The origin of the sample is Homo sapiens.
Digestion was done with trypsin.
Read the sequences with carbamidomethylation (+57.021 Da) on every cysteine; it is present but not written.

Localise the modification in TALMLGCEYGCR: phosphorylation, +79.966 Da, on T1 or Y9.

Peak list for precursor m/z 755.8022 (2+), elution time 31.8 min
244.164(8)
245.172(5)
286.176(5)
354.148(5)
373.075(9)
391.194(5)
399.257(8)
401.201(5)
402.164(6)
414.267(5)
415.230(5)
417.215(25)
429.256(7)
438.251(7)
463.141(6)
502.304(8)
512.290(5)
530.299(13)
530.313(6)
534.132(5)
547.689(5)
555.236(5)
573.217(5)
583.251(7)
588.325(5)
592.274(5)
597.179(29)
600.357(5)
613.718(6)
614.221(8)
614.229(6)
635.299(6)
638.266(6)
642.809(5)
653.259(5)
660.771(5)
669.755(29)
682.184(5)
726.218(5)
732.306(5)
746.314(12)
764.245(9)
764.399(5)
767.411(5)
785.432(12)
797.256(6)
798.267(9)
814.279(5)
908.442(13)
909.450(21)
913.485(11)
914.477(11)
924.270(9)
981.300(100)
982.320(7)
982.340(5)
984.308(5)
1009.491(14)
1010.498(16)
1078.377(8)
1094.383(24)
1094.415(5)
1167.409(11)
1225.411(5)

There is a fit between b4 at 417.215, y10^2+ at 669.755 and y7 at 981.300 and Y9, and none between b4 at 417.215, y10^2+ at 669.755 and y7 at 981.300 and T1. TALMLGCEY(+79.97)GCR, modified at Y9.

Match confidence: 0.99
Ion assignments: y5 = 764.245; y6 = 924.270; y7 = 981.300; y8 = 1094.383; y8^2+ = 547.689; y9 = 1225.411; y10^2+ = 669.755; b3 = 286.176; b4 = 417.215; b5 = 530.299; b5-H2O = 512.290; a5 = 502.304; internal ALML = 429.256